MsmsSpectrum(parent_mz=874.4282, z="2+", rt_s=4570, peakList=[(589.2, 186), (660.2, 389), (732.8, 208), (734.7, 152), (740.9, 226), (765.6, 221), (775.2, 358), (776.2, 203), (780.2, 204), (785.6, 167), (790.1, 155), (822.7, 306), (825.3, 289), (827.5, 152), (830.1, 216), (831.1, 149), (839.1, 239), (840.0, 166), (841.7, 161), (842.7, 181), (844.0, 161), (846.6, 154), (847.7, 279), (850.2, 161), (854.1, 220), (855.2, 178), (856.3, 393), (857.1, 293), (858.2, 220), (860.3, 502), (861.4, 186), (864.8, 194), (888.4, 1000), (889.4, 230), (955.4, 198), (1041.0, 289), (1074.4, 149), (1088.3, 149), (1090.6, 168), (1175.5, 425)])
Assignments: 589.2 [y5], 660.2 [y6], 775.2 [y7], 888.4 [y8], 1074.4 [y10], 1175.5 [y11], 732.8 [y13 2+], 860.3 [b8], 1088.3 [b10], 955.4 [b9-H2O], 776.2 [y7 isotope], 861.4 [b8 isotope], 889.4 [y8 isotope]
Interpretation: GLIC(+57.02)ETSVLDADEGIR (0.90)
Mods: carbamidomethylation on C4
Mass error: -2.3 ppm
Matched intensity: 42%

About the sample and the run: The biological material was derived from Pieris rapae rapae. Sample details: health: wild-caught adult male. The digest was prepared with trypsin. Data were collected with CID fragmentation on Orbitrap Fusion Lumos. Low-resolution MS/MS; allow 0.5 m/z on fragment masses.